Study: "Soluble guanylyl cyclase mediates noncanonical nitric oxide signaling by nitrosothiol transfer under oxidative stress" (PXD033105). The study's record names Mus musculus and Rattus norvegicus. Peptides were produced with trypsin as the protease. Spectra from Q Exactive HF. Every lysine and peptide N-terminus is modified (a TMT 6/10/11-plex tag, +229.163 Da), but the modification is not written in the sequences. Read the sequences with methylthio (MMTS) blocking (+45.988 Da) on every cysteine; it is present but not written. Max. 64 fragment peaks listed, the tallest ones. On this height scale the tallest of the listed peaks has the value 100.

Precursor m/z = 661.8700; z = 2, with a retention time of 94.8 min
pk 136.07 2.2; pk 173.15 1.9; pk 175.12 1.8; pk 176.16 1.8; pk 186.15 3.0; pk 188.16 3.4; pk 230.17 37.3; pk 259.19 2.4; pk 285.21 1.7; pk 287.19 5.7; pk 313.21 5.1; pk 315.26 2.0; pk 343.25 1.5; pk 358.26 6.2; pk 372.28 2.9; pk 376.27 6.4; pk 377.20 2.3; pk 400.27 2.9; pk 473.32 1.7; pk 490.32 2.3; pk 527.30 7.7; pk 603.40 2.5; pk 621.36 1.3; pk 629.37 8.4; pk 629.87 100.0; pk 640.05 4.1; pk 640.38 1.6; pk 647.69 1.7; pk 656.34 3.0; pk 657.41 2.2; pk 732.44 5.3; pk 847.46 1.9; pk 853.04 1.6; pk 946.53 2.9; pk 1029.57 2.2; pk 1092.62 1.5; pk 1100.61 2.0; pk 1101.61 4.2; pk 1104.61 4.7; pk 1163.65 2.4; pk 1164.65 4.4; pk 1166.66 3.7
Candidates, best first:
1. M(ox)VDELNK, probability 90%
Elemental formula: C51[13C]8H101N11[15N]2O18S
Precursor error: -4.7 ppm
Bonds covered: 6 of 6
Protein: Ankycorbin (Rai14, Q5U312)
Position in protein: 636-642
Species: Rattus norvegicus
Stretches of unproven order: none
What each peak is: 629.87: precursor-CH4SO++; 230.17: intact tag; 527.30: b3-CH4SO; 376.27: y1; 358.26: y1-H2O; 732.44: y4; 656.34: b4-CH4SO; 603.40: y3; 490.32: y2; 377.20: b1; 847.46: y5